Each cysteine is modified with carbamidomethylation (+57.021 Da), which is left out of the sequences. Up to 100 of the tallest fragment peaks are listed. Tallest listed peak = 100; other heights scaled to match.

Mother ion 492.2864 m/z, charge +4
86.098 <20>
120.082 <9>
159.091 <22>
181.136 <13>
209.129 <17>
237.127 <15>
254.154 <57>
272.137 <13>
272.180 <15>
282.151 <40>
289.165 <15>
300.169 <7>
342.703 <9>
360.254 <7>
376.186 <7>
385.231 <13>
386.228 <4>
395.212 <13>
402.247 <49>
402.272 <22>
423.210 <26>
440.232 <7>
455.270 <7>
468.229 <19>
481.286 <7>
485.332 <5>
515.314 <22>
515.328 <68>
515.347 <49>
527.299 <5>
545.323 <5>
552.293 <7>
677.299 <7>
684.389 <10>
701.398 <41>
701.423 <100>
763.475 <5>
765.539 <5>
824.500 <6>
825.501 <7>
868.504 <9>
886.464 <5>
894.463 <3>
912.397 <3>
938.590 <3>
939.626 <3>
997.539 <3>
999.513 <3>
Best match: LSWGLVLESLQQPLINR
How sure: 0.90
Modified residues: none
Monoisotopic mass: 1965.1047 Da
Error: +6.0 ppm
Intensity explained: 24%
Bond coverage: 4 of 16
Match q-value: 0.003
Protein: Sorting nexin-19 (SNX19, Q92543)
Protein positions: 933-949
Neutral mass: 1965.116 Da
Order not fixed by the main ion series: L1-L10, Q11-P13, N16-R17
Explained peaks: y2 = 289.165 | y3 = 402.247 | y4 = 515.328 | y7 = 868.504 | y2-NH3 = 272.137 | imm L/I = 86.098 | imm W = 159.091

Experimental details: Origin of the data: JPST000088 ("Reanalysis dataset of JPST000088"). Organism(s): Homo sapiens. Raw data were re-searched with three search engines and a combined score under target-decoy FDR control. Runs are repeated analyses of the same fibroblast line, with no experimental groups. For digestion, trypsin was used. Instrument for these spectra: TripleTOF 5600.